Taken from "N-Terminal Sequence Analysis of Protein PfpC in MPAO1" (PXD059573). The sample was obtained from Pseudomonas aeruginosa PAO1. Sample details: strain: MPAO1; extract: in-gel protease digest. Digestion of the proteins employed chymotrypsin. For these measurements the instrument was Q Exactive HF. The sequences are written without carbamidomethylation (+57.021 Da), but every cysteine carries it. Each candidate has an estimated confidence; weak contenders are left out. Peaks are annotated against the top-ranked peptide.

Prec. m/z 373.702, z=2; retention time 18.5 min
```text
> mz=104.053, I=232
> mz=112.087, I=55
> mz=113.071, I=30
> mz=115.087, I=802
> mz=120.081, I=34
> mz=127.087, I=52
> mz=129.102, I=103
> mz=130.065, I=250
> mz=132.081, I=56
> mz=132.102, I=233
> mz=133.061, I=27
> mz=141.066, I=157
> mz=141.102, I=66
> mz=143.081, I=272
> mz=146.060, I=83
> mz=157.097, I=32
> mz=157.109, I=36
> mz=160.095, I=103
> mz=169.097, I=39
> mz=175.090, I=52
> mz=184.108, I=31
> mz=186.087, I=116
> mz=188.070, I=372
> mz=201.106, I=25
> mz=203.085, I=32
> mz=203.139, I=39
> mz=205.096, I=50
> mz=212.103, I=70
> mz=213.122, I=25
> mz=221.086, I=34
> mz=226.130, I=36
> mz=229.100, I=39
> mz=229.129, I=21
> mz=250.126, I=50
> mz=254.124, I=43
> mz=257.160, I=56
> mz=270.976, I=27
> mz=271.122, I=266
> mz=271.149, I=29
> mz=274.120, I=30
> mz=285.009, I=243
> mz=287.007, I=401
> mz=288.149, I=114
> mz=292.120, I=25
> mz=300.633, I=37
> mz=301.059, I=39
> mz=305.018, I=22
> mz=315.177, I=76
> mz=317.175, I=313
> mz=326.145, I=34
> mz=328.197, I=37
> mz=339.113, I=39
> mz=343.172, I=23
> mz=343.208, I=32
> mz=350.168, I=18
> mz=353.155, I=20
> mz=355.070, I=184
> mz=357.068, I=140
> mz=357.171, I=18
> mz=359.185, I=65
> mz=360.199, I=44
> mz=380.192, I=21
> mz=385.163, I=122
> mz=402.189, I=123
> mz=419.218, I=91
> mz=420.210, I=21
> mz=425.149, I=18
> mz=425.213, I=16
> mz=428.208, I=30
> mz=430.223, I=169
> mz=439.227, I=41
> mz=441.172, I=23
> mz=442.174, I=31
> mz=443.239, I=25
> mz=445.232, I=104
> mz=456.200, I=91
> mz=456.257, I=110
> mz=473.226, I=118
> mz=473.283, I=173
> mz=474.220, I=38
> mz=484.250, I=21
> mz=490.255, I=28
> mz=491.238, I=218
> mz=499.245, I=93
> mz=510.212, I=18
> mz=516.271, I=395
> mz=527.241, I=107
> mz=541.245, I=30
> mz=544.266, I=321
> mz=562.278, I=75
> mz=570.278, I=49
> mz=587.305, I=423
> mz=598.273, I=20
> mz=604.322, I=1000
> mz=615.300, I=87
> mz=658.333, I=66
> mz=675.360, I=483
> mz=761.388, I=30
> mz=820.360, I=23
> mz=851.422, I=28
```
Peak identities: 132.102 y1; 203.139 y2; 473.283 y4; 604.322 y5; 675.360 y6; 143.081 b2; 274.120 b3; 430.223 b4; 544.266 b5; 615.300 b6; 456.257 y4-NH3; 658.333 y6-NH3; 527.241 b5-NH3; 598.273 b6-NH3; 115.087 a2; 516.271 a5; 587.305 a6; 175.090 internal AM-CO; 186.087 internal NA; 203.085 internal AM; 271.149 internal RN; 288.149 internal MR; 359.185 internal AMR; 402.189 internal MRN; 473.226 internal AMRN; 104.053 Imm-M; 112.087 Imm-R-NH3
Sequence: AAMRNAL, 0.99
Modifications: none | Monoisotopic mass: 745.3905 Da | Share of listed intensity explained: 52% | Backbone bonds with an ion: 6 of 6 | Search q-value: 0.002 | Observed mass: 745.389 Da